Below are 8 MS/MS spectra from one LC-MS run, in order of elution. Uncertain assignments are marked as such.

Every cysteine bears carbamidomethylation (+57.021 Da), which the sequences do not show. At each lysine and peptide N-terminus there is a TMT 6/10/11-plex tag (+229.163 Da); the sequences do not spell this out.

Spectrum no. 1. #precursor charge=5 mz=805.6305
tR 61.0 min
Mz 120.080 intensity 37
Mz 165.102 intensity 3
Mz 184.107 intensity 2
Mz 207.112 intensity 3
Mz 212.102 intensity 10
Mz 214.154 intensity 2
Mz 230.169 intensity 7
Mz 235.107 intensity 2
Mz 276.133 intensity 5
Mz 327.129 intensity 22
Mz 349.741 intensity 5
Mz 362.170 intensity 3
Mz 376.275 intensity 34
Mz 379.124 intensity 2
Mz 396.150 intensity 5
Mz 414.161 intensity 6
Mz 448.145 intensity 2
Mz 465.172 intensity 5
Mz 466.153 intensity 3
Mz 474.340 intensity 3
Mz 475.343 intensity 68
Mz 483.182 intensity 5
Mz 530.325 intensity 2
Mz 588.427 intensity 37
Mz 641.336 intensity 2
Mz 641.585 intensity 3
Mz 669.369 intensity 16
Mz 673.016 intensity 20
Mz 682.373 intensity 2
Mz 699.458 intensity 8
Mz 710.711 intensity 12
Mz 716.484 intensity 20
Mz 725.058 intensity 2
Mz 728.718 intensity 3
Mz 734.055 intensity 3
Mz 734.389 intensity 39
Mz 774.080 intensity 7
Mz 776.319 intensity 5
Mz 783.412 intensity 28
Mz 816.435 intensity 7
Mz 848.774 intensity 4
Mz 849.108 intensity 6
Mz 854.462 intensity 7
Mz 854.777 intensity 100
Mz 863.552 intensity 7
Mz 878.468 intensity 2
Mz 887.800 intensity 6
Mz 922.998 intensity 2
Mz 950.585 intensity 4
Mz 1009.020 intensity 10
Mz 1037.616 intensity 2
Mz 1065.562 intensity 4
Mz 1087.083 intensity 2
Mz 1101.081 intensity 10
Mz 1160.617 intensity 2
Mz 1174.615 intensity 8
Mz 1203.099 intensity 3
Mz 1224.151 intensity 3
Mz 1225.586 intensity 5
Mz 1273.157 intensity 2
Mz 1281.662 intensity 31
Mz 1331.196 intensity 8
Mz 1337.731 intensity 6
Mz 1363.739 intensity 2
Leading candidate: LKETEYDVRDHGDLAFVDVPNDSSFQIVK
Estimated confidence: almost certain
Not ruled out: none in contention
Modified residues: only the fixed ones; Explained intensity: 88%; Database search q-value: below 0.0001; Measured neutral mass: 4023.116 Da
Labelled peaks:
376.275 → y1
475.343 → y2
588.427 → y3
716.484 → y4
863.552 → y5
950.585 → y6
1037.616 → y7
1363.739 → y10
682.373 → y10 2+
530.325 → b5 2+
1337.731 → b7
669.369 → b7 2+
854.462 → b10 2+
922.998 → b11 2+
1009.020 → b13 2+
673.016 → b13 3+
1065.562 → b14 2+
710.711 → b14 3+
1101.081 → b15 2+
734.389 → b15 3+
1174.615 → b16 2+
783.412 → b16 3+
1224.151 → b17 2+
816.435 → b17 3+
1281.662 → b18 2+
854.777 → b18 3+
1331.196 → b19 2+
887.800 → b19 3+
699.458 → y4-NH3
1273.157 → b18-NH3 2+
184.107 → int(PN-CO)
207.112 → int(SF-CO)
212.102 → int(PN)
235.107 → int(SF)
276.133 → int(FQ)
327.129 → int(PND)
362.170 → int(FVD)
414.161 → int(PNDS)
120.080 → immonium F
230.169 → intact tag

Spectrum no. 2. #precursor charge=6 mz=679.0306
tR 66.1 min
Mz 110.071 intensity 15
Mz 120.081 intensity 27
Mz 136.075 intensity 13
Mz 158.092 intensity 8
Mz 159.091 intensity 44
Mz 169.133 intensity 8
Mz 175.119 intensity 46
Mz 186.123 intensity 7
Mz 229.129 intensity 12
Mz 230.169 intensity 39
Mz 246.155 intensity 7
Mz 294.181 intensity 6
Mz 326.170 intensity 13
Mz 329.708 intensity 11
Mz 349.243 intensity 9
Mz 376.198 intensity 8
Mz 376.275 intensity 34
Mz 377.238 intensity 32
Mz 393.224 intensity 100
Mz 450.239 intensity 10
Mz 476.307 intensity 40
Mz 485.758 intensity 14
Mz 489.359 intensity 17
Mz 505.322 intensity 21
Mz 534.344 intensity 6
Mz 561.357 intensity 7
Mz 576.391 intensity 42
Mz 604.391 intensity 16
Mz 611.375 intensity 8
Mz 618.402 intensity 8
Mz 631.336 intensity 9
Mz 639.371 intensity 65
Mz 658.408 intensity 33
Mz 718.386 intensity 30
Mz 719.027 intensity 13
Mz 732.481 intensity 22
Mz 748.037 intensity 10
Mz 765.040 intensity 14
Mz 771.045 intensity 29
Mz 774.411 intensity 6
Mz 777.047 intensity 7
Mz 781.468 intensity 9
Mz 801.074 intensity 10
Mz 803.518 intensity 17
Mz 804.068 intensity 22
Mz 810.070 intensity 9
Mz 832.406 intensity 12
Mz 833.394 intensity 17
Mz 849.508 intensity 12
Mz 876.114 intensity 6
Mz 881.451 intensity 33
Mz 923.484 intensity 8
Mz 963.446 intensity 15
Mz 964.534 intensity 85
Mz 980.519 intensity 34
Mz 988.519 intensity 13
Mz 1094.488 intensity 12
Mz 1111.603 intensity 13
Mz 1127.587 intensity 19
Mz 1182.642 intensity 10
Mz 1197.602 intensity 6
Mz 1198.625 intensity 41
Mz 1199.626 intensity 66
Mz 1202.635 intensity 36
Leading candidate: LGVHALSCHGWVLGEHGDSSVPVWSGVNVAGVSLK
Estimated confidence: highly likely
Not ruled out: none in contention
Modified residues: only the fixed ones; Explained intensity: 21%; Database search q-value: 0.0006; Measured neutral mass: 4068.140 Da
Labelled peaks:
376.275 → y1
489.359 → y2
576.391 → y3
732.481 → y5
803.518 → y6
631.336 → b10 2+
923.484 → b15 2+
719.027 → b18 3+
748.037 → b19 3+
777.047 → b20 3+
810.070 → b21 3+
110.071 → immonium H
159.091 → immonium W
230.169 → intact tag

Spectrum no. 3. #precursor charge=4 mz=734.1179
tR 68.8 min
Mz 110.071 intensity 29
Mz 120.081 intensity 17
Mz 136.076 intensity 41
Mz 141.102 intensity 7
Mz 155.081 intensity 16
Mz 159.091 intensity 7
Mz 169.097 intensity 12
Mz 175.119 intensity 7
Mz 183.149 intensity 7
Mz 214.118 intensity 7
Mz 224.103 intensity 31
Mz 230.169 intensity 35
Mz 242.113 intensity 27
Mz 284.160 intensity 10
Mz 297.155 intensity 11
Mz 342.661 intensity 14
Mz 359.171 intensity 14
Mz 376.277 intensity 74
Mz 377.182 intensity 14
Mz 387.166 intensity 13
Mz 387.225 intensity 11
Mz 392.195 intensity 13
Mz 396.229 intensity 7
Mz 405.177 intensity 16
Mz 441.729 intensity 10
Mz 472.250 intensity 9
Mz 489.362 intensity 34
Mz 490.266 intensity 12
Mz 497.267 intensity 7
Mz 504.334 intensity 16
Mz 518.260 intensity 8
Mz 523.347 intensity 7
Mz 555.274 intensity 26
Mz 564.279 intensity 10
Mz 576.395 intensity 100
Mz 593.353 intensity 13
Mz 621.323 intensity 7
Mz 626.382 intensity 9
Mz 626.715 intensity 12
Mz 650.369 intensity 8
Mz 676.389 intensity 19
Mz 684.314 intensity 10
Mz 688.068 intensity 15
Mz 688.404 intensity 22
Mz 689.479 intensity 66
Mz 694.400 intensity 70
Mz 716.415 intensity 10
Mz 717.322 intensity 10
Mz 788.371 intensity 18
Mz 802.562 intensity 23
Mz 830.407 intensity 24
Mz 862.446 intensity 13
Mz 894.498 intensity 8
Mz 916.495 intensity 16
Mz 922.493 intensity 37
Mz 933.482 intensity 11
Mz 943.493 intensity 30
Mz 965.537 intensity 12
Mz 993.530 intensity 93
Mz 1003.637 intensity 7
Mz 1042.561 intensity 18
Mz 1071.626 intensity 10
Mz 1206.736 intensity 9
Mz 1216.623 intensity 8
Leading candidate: ITGTNAEVMPAQWEFQIGPCEGIR
Estimated confidence: about even
Not ruled out: none in contention
Measured neutral mass: 2932.442 Da
Labelled peaks:
175.119 → y1
788.371 → y7
716.415 → b5
916.495 → b7
120.081 → immonium F
159.091 → immonium W
230.169 → intact tag

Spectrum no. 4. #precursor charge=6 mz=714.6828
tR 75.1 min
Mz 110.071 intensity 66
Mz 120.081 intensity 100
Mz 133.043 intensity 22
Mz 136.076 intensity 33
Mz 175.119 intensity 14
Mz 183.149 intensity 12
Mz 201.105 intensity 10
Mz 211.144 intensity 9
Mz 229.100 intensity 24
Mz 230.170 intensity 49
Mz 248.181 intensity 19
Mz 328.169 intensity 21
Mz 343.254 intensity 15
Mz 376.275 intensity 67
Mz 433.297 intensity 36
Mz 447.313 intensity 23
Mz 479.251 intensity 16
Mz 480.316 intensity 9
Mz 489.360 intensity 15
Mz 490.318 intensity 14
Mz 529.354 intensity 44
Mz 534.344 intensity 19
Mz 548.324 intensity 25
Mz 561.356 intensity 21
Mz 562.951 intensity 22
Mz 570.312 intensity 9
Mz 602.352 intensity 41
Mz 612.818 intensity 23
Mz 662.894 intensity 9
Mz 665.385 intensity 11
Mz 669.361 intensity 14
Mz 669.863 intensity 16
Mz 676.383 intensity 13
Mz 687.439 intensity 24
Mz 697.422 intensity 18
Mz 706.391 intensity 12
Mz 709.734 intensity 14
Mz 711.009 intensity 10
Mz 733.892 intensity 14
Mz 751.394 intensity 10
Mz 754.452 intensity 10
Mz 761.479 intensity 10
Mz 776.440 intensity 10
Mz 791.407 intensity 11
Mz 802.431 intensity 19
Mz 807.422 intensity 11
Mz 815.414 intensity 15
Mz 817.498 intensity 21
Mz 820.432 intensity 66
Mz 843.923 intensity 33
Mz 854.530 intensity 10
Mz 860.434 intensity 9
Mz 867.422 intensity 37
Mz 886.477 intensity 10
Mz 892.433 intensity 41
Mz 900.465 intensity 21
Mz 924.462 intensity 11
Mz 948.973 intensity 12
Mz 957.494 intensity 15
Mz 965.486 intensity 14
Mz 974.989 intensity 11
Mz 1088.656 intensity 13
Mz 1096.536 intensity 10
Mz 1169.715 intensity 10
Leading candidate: AFITHSGSHGIYEGICNGVPMVMMPLFGDQMDNAK
Estimated confidence: highly likely
Not ruled out: none in contention
Modified residues: only the fixed ones; Explained intensity: 43%; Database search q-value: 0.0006; Measured neutral mass: 4282.053 Da
Labelled peaks:
376.275 → y1
447.313 → y2
676.383 → y4
807.422 → y5
561.356 → b3
612.818 → b10 2+
669.361 → b11 2+
815.414 → b13 2+
843.923 → b14 2+
562.951 → b14 3+
900.465 → b15 2+
711.009 → b18 3+
1096.536 → y18-H2O 2+
328.169 → int(VPM)
110.071 → immonium H
120.081 → immonium F
133.043 → immonium C(cam)
136.076 → immonium Y
230.170 → intact tag
669.863 → b11 2+ iso1

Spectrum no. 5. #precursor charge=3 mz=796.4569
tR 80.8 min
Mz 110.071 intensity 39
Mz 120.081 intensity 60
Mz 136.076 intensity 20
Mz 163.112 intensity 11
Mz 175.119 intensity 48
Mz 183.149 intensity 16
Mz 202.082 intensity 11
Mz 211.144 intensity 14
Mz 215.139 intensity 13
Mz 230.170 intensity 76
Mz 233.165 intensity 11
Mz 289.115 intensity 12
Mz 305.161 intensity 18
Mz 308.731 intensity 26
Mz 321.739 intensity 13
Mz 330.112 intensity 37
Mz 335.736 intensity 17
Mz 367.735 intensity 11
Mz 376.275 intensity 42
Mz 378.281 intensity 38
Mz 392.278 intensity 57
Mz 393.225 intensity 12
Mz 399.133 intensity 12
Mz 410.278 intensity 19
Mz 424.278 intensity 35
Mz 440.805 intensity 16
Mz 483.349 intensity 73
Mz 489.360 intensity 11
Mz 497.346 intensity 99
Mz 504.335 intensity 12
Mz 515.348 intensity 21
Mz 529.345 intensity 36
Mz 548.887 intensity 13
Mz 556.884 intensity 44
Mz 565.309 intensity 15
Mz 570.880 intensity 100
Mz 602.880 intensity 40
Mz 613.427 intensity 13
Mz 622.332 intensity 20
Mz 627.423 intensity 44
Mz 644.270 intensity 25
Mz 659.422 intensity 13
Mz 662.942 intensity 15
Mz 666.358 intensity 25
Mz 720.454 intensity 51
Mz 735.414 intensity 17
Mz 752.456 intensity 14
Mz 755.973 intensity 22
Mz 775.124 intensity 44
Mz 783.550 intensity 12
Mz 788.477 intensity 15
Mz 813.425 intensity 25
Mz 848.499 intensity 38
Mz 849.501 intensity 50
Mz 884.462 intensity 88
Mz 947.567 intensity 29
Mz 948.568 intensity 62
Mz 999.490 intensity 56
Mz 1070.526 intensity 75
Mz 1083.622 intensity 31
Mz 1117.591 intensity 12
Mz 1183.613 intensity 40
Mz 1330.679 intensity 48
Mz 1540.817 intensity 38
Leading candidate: M[+15.9949]KLPIFIADAFTATAFR
Estimated confidence: almost certain
Not ruled out: none in contention
Modified residues: oxidation on M1; Explained intensity: 40%; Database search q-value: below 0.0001; Measured neutral mass: 2386.349 Da
Labelled peaks:
175.119 → y1
393.225 → y3
565.309 → y5
666.358 → y6
813.425 → y7
884.462 → y8
999.490 → y9
1070.526 → y10
1183.613 → y11
1330.679 → y12
1540.817 → y14
367.735 → b2 2+
424.278 → b3 2+
529.345 → b5 2+
602.880 → b6 2+
659.422 → b7 2+
752.456 → b9 2+
305.161 → y2-NH3
783.550 → b3-CH4SO
775.124 → prec-CH4SO 3+
120.081 → immonium F
230.170 → intact tag

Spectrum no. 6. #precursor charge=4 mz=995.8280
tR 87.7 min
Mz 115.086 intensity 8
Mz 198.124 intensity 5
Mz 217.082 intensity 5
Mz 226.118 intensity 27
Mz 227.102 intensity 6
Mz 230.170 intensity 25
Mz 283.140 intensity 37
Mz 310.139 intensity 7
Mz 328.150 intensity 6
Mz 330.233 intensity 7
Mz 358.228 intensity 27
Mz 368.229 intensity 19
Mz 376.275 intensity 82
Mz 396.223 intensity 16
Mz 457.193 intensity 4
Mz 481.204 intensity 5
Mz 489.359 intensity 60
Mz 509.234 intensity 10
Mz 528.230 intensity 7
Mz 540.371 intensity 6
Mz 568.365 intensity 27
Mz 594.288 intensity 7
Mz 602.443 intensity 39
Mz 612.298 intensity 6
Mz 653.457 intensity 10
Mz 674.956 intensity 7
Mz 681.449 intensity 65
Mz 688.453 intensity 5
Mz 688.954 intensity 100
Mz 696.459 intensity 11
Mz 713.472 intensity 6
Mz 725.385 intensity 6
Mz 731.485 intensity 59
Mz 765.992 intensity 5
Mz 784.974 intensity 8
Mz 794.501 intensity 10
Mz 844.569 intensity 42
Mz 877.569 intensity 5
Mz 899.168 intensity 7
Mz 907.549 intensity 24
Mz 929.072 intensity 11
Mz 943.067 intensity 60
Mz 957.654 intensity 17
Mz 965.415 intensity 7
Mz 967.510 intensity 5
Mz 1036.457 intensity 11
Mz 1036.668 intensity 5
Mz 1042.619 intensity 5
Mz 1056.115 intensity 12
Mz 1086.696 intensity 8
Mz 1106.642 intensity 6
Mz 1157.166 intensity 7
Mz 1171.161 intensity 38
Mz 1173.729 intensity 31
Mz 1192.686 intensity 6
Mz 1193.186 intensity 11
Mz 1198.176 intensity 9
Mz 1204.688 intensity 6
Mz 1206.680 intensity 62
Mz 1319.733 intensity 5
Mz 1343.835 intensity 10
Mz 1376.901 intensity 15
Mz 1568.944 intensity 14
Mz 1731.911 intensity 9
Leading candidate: GAPIIPVAAKPGGPEAPETEAPQGISELIELLK
Estimated confidence: almost certain
Not ruled out: none in contention
Modified residues: only the fixed ones; Explained intensity: 87%; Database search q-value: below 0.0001; Measured neutral mass: 3979.283 Da
Labelled peaks:
376.275 → y1
489.359 → y2
602.443 → y3
731.485 → y4
844.569 → y5
957.654 → y6
1086.696 → y7
1173.729 → y8
1343.835 → y10
1568.944 → y12
784.974 → y12 2+
358.228 → b2
568.365 → b4
681.449 → b5
877.569 → b7
1376.901 → b10
688.954 → b10 2+
765.992 → b12 2+
794.501 → b13 2+
907.549 → b15 2+
943.067 → b16 2+
1056.115 → b18 2+
1106.642 → b19 2+
1171.161 → b20 2+
1206.680 → b21 2+
713.472 → y4-H2O
1198.176 → b21-NH3 2+
330.233 → a2
540.371 → a4
653.457 → a5
198.124 → int(PQ-CO)
217.082 → int(SE)
226.118 → int(PQ)
227.102 → int(PE)
283.140 → int(PQG)
310.139 → int(PET-H2O)
328.150 → int(PET)
396.223 → int(PQGI)
457.193 → int(PETE)
509.234 → int(PGGPEA)
528.230 → int(PETEA)
612.298 → int(PQGISE)
696.459 → int(PVAAK)
230.170 → intact tag

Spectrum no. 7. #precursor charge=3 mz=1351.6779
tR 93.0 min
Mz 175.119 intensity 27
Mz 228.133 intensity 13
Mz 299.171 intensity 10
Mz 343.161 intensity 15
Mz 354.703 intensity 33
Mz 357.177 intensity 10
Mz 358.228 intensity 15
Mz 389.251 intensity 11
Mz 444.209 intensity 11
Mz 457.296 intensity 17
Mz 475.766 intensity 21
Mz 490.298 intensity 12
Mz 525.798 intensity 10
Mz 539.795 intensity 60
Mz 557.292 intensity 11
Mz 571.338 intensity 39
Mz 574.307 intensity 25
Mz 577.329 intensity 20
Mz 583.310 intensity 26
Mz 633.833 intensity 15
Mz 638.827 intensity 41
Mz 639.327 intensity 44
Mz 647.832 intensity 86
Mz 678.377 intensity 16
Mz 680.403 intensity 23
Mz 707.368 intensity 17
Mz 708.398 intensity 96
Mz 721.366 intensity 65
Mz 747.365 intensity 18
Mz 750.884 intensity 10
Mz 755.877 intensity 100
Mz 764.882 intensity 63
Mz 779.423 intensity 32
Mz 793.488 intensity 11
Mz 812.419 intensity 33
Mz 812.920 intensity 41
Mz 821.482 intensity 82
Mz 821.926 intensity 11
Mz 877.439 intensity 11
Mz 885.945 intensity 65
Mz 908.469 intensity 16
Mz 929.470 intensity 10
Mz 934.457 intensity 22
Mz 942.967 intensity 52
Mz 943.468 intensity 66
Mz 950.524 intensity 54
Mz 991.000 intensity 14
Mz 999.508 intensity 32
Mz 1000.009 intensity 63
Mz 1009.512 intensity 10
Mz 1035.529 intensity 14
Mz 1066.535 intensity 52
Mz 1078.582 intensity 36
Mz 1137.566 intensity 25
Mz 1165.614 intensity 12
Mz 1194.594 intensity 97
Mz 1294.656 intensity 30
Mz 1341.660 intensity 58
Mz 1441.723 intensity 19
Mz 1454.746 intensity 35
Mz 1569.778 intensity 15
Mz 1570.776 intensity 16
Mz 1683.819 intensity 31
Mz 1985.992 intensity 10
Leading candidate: QVNHIEQSEFSLENLASTINDLFGAGTETTSTTLR
Estimated confidence: almost certain
Not ruled out: none in contention
Modified residues: only the fixed ones; Explained intensity: 94%; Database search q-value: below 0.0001; Measured neutral mass: 4052.012 Da
Labelled peaks:
175.119 → y1
389.251 → y3
490.298 → y4
577.329 → y5
678.377 → y6
779.423 → y7
908.469 → y8
1009.512 → y9
1066.535 → y10
1137.566 → y11
1194.594 → y12
1341.660 → y13
1454.746 → y14
1569.778 → y15
1683.819 → y16
358.228 → b1
457.296 → b2
571.338 → b3
708.398 → b4
354.703 → b4 2+
821.482 → b5
950.524 → b6
475.766 → b6 2+
1078.582 → b7
539.795 → b7 2+
1165.614 → b8
583.310 → b8 2+
1294.656 → b9
647.832 → b9 2+
1441.723 → b10
721.366 → b10 2+
764.882 → b11 2+
885.945 → b13 2+
942.967 → b14 2+
999.508 → b15 2+
574.307 → b8-H2O 2+
638.827 → b9-H2O 2+
755.877 → b11-H2O 2+
812.419 → b12-H2O 2+
877.439 → b13-NH3 2+
934.457 → b14-NH3 2+
991.000 → b15-NH3 2+
680.403 → a4
793.488 → a5
228.133 → int(NL)
299.171 → int(NLA)
343.161 → int(IND)
357.177 → int(LEN)
444.209 → int(SLEN)
639.327 → b9-H2O 2+ iso1
812.920 → b12-H2O 2+ iso1
943.468 → b14 2+ iso1
1000.009 → b15 2+ iso1
1570.776 → y15 iso1

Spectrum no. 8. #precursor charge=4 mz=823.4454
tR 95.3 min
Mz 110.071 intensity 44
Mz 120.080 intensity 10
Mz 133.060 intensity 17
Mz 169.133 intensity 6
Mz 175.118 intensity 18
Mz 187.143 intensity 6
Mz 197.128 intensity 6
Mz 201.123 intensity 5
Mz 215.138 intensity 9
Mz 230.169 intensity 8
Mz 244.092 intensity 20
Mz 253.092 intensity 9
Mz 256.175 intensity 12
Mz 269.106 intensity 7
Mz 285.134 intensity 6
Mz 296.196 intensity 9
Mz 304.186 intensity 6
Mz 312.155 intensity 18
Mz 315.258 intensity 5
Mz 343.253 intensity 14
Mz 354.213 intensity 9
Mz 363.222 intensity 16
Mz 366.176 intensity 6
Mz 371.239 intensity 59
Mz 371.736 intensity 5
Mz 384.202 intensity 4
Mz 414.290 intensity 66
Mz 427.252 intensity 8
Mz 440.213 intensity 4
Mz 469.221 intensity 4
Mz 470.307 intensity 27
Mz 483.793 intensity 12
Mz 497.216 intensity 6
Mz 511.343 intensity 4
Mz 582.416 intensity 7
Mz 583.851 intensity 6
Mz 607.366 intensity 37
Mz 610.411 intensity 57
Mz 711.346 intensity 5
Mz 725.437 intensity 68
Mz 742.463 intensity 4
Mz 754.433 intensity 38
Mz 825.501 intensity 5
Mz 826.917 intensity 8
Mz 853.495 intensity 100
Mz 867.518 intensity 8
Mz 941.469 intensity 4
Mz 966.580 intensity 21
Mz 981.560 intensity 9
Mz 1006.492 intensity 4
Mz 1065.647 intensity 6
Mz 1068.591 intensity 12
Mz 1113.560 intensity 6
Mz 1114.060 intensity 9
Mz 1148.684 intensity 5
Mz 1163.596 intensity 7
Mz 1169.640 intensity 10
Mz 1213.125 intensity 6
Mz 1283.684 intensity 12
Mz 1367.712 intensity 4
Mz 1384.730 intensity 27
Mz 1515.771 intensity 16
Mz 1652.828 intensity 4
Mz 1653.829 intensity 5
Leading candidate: IAPVDQIVTLMLDHMTNTSNIFHVPVR
Estimated confidence: almost certain
Not ruled out: none in contention
Modified residues: only the fixed ones; Explained intensity: 90%; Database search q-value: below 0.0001; Measured neutral mass: 3289.752 Da
Labelled peaks:
175.118 → y1
371.239 → y3
470.307 → y4
607.366 → y5
304.186 → y5 2+
754.433 → y6
867.518 → y7
981.560 → y8
1068.591 → y9
1169.640 → y10
1283.684 → y11
1384.730 → y12
1515.771 → y13
1652.828 → y14
826.917 → y14 2+
1006.492 → y17 2+
1113.560 → y19 2+
343.253 → b1
414.290 → b2
511.343 → b3
610.411 → b4
725.437 → b5
853.495 → b6
966.580 → b7
1065.647 → b8
256.175 → y2-H2O
354.213 → y3-NH3
1367.712 → y12-NH3
1148.684 → b9-H2O
315.258 → a1
582.416 → a4
825.501 → a6
169.133 → int(PV-CO)
187.143 → int(TL-CO)
197.128 → int(PV)
201.123 → int(VT)
215.138 → int(TL)
244.092 → int(DQ)
253.092 → int(DH)
269.106 → int(HM)
285.134 → int(FH)
296.196 → int(VPV)
312.155 → int(PVD)
366.176 → int(LDH)
384.202 → int(FHV)
440.213 → int(PVDQ)
497.216 → int(MLDH)
110.071 → immonium H
120.080 → immonium F
230.169 → intact tag
1114.060 → y19 2+ iso1
1653.829 → y14 iso1

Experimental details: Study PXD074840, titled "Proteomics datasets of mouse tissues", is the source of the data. Biological source: Mus musculus. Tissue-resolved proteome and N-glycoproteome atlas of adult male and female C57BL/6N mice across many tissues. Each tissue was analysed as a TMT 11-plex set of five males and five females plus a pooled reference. Tissue lysis in RIPA, acetone precipitation, trypsin digestion, TMT11plex labelling, ZIC-HILIC glycopeptide enrichment; Vanquish Neo nanoLC, Orbitrap Exploris 240, DDA stepped HCD. Sample details: strain: C57BL/6N; sex: male and female mixed in TMT set. Protein cleavage by trypsin. Mass spectrometer: Orbitrap Exploris 240. Fragmentation method: HCD.